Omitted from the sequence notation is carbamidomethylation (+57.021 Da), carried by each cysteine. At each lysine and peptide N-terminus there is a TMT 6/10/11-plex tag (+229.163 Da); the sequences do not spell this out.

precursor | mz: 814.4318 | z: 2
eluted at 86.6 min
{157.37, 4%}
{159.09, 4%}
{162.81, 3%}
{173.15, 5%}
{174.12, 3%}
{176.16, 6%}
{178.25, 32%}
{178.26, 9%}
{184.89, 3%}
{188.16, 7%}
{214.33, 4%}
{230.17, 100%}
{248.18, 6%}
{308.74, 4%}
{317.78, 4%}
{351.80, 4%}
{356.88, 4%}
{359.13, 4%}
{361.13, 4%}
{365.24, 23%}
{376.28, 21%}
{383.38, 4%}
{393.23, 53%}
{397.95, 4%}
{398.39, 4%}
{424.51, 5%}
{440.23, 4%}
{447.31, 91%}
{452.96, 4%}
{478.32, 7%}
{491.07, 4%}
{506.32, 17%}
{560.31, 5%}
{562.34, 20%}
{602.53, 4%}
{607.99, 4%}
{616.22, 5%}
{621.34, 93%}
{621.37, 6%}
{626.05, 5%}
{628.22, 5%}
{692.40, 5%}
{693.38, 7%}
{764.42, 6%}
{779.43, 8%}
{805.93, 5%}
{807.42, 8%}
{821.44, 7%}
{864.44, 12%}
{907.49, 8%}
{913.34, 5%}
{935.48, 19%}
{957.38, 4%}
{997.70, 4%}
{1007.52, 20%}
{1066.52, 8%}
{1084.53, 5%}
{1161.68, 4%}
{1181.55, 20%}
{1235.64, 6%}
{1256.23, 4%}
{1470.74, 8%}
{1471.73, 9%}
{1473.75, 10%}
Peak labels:
m/z 159.09: immonium W
m/z 230.17: whole tag
m/z 359.13: int. DWG
m/z 365.24: a1
m/z 376.28: y1
m/z 393.23: b1
m/z 447.31: y2
m/z 478.32: a2
m/z 506.32: b2
m/z 562.34: y3
m/z 621.34: b3
m/z 693.38: y4
m/z 764.42: y5
m/z 779.43: a4
m/z 807.42: b4
m/z 821.44: y6
m/z 864.44: b5
m/z 907.49: a6
m/z 935.48: b6
m/z 1007.52: y7
m/z 1066.52: b7
m/z 1181.55: b8
Possible peptides:
  YLDWGAMN(deam)AK [almost certain, 99%]
Mods: deamidation on N8; Chemical formula: C69[13C]8H116N14[15N]2O20S; Calculated mass: 1626.8482 Da; Explained intensity: 70%; Bonds covered: 9 of 9; Measured neutral mass: 1626.849 Da; Order not shown by the fragments: none

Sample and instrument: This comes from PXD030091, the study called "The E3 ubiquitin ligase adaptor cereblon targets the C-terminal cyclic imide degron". The study covers Homo sapiens and Bos taurus. Sample details: material: eye lens; extract: tryptic peptides, high-pH reversed-phase fraction; fraction: 4. Proteolysis: trypsin. Fragment spectra were generated by HCD and measured on Orbitrap Fusion Lumos.